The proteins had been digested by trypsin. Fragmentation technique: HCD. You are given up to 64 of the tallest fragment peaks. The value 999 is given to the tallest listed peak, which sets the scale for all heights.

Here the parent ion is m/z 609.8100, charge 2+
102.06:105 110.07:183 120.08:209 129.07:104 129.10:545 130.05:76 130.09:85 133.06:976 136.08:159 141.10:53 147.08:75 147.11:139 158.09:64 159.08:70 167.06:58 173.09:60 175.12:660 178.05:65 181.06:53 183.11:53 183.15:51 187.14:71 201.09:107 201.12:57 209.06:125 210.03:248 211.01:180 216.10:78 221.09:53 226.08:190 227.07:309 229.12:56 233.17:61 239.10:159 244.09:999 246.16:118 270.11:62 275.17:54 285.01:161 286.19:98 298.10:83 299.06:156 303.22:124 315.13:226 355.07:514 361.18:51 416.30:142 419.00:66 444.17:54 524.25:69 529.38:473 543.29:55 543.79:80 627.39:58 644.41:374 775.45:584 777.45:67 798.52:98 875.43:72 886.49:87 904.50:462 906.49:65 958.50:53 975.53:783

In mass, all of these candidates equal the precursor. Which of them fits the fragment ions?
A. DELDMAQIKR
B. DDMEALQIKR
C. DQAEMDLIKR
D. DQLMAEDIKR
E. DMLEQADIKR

C - DQAEMDLIKR. b and y ions that find a matching peak: 3 for A, 3 for B, 11 for C, 5 for D and 3 for E.

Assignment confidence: very high
Explained peaks: 102.06 = imm(E) | 158.09 = y1-NH3 | 173.09 = internal AE-CO | 175.12 = y1 | 201.09 = internal AE | 201.12 = internal DL-CO | 216.10 = a2 | 226.08 = b2-H2O | 227.07 = b2-NH3 | 229.12 = internal DL | 244.09 = b2 | 286.19 = y2-NH3 | 298.10 = b3-NH3 | 303.22 = y2 | 315.13 = b3 | 416.30 = y3 | 444.17 = b4 | 529.38 = y4 | 543.29 = y9-H2O^2 | 627.39 = y5-NH3 | 644.41 = y5 | 775.45 = y6 | 886.49 = y7-H2O | 904.50 = y7 | 958.50 = y8-NH3 | 975.53 = y8